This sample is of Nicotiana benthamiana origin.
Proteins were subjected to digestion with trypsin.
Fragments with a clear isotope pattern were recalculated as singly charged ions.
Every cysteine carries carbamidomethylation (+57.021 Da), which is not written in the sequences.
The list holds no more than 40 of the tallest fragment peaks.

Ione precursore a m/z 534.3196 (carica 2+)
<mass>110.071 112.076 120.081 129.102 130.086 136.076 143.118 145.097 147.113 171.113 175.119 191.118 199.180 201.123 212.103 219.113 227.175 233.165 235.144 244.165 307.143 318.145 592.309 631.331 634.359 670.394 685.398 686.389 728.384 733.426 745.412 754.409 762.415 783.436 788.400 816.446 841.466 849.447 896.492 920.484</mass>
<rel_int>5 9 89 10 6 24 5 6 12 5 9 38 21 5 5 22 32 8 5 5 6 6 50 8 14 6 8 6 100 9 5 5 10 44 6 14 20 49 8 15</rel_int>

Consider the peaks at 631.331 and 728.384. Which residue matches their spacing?
For a gap of 97.053, the match is proline (P), with residue mass 97.053.

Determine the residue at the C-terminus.
R, that is, arginine.

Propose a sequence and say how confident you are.
LLLPGVYHR (fairly confident)

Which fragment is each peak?
175.119 = y1, 631.331 = y5, 728.384 = y6, 841.466 = y7, 227.175 = b2, 199.180 = a2, 110.071 = H immonium, 136.076 = Y immonium